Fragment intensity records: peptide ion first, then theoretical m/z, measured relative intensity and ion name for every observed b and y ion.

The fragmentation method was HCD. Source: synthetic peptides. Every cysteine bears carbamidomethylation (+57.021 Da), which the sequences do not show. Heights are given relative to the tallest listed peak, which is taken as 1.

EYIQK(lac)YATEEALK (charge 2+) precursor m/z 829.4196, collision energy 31
147.113 | 0.252 [y1]
260.197 | 0.208 [y2]
293.113 | 0.962 [b2]
331.234 | 0.203 [y3]
381.206 | 0.002 [y7++]
406.197 | 0.182 [b3]
460.277 | 0.172 [y4]
462.737 | 0.020 [y8++]
484.740 | 0.007 [b7++]
534.256 | 0.114 [b4]
562.795 | 0.010 [y9++]
589.319 | 0.093 [y5]
626.825 | 0.051 [y10++]
690.367 | 0.382 [y6]
699.825 | 0.001 [b11++]
734.372 | 0.088 [b5]
761.404 | 0.547 [y7]
764.898 | 0.013 [y12++]
897.435 | 0.033 [b6]
924.467 | 1.000 [y8]
968.472 | 0.016 [b7]
1069.520 | 0.010 [b8]
1124.583 | 0.548 [y9]
1198.563 | 0.001 [b9]
1252.642 | 0.228 [y10]
1365.726 | 0.085 [y11]
1398.642 | 0.007 [b11]

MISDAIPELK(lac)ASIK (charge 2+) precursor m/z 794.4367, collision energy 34
147.113 | 0.071 [y1]
245.132 | 0.161 [b2]
260.197 | 0.017 [y2]
332.164 | 0.046 [b3]
347.229 | 0.051 [y3]
418.266 | 0.139 [y4]
447.191 | 0.076 [b4]
479.284 | 0.045 [y8++]
518.228 | 0.188 [b5]
618.382 | 0.111 [y5]
731.466 | 0.116 [y6]
860.509 | 0.035 [y7]
957.562 | 1.000 [y8]
1070.646 | 0.088 [y9]
1141.683 | 0.046 [y10]
1256.710 | 0.029 [y11]
1343.742 | 0.131 [y12]

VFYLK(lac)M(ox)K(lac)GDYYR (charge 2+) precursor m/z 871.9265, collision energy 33
175.119 | 1.000 [y1]
247.144 | 0.788 [b2]
338.182 | 0.143 [y2]
410.207 | 0.327 [b3]
501.246 | 0.358 [y3]
616.273 | 0.130 [y4]
673.294 | 0.388 [y5]
873.410 | 0.545 [y6]
1020.445 | 0.498 [y7]
1220.562 | 0.378 [y8]
1333.646 | 0.214 [y9]
1496.709 | 0.136 [y10]

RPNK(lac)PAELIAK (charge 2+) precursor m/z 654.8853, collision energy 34
147.113 | 0.415 [y1]
218.150 | 0.703 [y2]
254.161 | 0.042 [b2]
331.234 | 0.154 [y3]
333.190 | 0.078 [b5++]
368.709 | 0.120 [b6++]
433.230 | 0.324 [b7++]
444.318 | 0.105 [y4]
489.772 | 0.288 [b8++]
546.314 | 0.034 [b9++]
568.320 | 0.151 [b4]
736.410 | 0.083 [b6]
741.451 | 0.029 [y7]
865.453 | 0.698 [b7]
978.537 | 1.000 [b8]
1091.621 | 0.503 [b9]
1152.662 | 0.031 [y10]
1162.658 | 0.288 [b10]

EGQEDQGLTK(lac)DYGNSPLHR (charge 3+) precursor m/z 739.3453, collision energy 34
175.119 | 0.493 [y1]
187.071 | 0.049 [b2]
261.661 | 0.071 [y4++]
305.177 | 0.026 [y5++]
312.178 | 0.301 [y2]
315.130 | 0.146 [b3]
390.709 | 0.064 [y7++]
425.262 | 0.061 [y3]
444.173 | 0.034 [b4]
472.241 | 0.138 [y8++]
522.315 | 0.677 [y4]
529.754 | 0.071 [y9++]
559.199 | 0.030 [b5]
609.347 | 0.387 [y5]
629.812 | 0.166 [y10++]
680.336 | 0.330 [y11++]
687.258 | 0.017 [b6]
723.390 | 0.257 [y6]
736.878 | 0.099 [y12++]
744.279 | 0.030 [b7]
765.389 | 0.275 [y13++]
780.411 | 1.000 [y7]
829.418 | 0.071 [y14++]
857.364 | 0.021 [b8]
886.932 | 0.079 [y15++]
943.474 | 0.856 [y8]
951.453 | 0.090 [y16++]
1058.501 | 0.997 [y9]
1258.617 | 0.349 [y10]
1273.554 | 0.023 [b11]
1359.665 | 0.362 [y11]
1472.749 | 0.040 [y12]
1529.771 | 0.076 [y13]

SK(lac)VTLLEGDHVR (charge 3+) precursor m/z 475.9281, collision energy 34
175.119 | 0.281 [y1]
206.127 | 0.064 [y3++]
263.640 | 0.014 [y4++]
274.187 | 0.103 [y2]
288.155 | 0.626 [b2]
292.151 | 0.067 [y5++]
356.672 | 0.068 [y6++]
387.224 | 0.145 [b3]
411.246 | 0.530 [y3]
413.214 | 0.177 [y7++]
469.756 | 0.083 [y8++]
488.271 | 0.098 [b4]
520.280 | 0.073 [y9++]
526.273 | 0.068 [y4]
569.814 | 0.028 [y10++]
583.295 | 0.717 [y5]
601.356 | 0.045 [b5]
712.337 | 1.000 [y6]
825.421 | 0.840 [y7]
938.505 | 0.302 [y8]
1039.553 | 0.126 [y9]

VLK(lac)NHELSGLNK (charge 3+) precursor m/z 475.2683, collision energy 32
131.081 | 0.025 [y2++]
147.113 | 0.248 [y1]
187.624 | 0.001 [y3++]
213.160 | 0.197 [b2]
216.134 | 0.013 [y4++]
259.650 | 0.003 [y5++]
261.156 | 0.356 [y2]
332.692 | 0.041 [b5++]
374.240 | 0.052 [y3]
380.714 | 0.009 [y7++]
397.214 | 0.079 [b6++]
413.276 | 0.045 [b3]
431.261 | 0.101 [y4]
449.243 | 0.111 [y8++]
453.756 | 0.004 [b7++]
506.265 | 0.168 [y9++]
518.293 | 0.166 [y5]
525.783 | 0.009 [b9++]
527.319 | 0.002 [b4]
606.323 | 1.000 [y10++]
631.377 | 0.161 [y6]
639.346 | 0.007 [b11++]
662.865 | 0.841 [y11++]
760.420 | 0.101 [y7]
793.420 | 0.032 [b6]
897.479 | 0.122 [y8]
906.504 | 0.013 [b7]
1011.522 | 0.089 [y9]
1050.558 | 0.011 [b9]
1211.638 | 0.005 [y10]

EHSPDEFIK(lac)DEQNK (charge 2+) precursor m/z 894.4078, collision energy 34
147.113 | 0.122 [y1]
261.156 | 0.109 [y2]
267.109 | 1.000 [b2]
354.141 | 0.438 [b3]
518.257 | 0.135 [y4]
633.284 | 0.162 [y5]
833.400 | 0.242 [y6]
842.332 | 0.049 [b7]
955.416 | 0.095 [b8]
1093.552 | 0.154 [y8]
1434.675 | 0.270 [y11]
1521.707 | 0.187 [y12]

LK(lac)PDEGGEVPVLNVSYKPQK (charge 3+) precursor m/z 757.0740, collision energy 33
147.113 | 0.055 [y1]
275.171 | 0.032 [y2]
314.207 | 0.485 [b2]
356.679 | 0.006 [b6++]
372.224 | 0.523 [y3]
449.711 | 0.009 [b8++]
482.267 | 0.017 [y8++]
499.245 | 0.009 [b9++]
500.319 | 0.136 [y4]
538.809 | 0.028 [y9++]
636.869 | 0.142 [y11++]
655.330 | 0.016 [b5]
663.382 | 0.073 [y5]
686.403 | 0.018 [y12++]
750.414 | 0.294 [y6]
769.373 | 0.024 [b7]
779.435 | 0.011 [y14++]
807.946 | 0.013 [y15++]
849.483 | 0.115 [y7]
872.467 | 0.045 [y16++]
898.415 | 0.084 [b8]
929.981 | 0.019 [y17++]
963.526 | 0.253 [y8]
978.507 | 0.218 [y18++]
997.484 | 0.086 [b9]
1076.610 | 0.197 [y9]
1175.678 | 0.049 [y10]
1193.605 | 0.016 [b11]
1272.731 | 1.000 [y11]
1371.799 | 0.103 [y12]
1500.842 | 0.019 [y13]
1557.864 | 0.020 [y14]
1614.885 | 0.026 [y15]
1743.928 | 0.009 [y16]

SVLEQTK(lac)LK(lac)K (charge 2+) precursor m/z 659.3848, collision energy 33
147.113 | 0.408 [y1]
187.108 | 0.960 [b2]
300.192 | 0.236 [b3]
347.229 | 0.600 [y2]
381.242 | 0.016 [y5++]
429.234 | 0.082 [b4]
445.271 | 0.069 [y6++]
460.313 | 0.380 [y3]
557.293 | 0.021 [b5]
566.335 | 0.029 [y8++]
660.429 | 0.302 [y4]
761.477 | 0.615 [y5]
858.457 | 0.020 [b7]
889.535 | 0.663 [y6]
1018.578 | 1.000 [y7]
1131.662 | 0.814 [y8]

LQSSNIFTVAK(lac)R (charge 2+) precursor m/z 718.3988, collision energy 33
175.119 | 1.000 [y1]
242.150 | 0.347 [b2]
329.182 | 0.101 [b3]
446.272 | 0.166 [y3]
545.341 | 0.090 [y4]
646.388 | 0.243 [y5]
793.457 | 0.601 [y6]
906.541 | 0.149 [y7]
1020.584 | 0.134 [y8]
1107.616 | 0.111 [y9]
1194.648 | 0.937 [y10]
1261.679 | 0.086 [b11]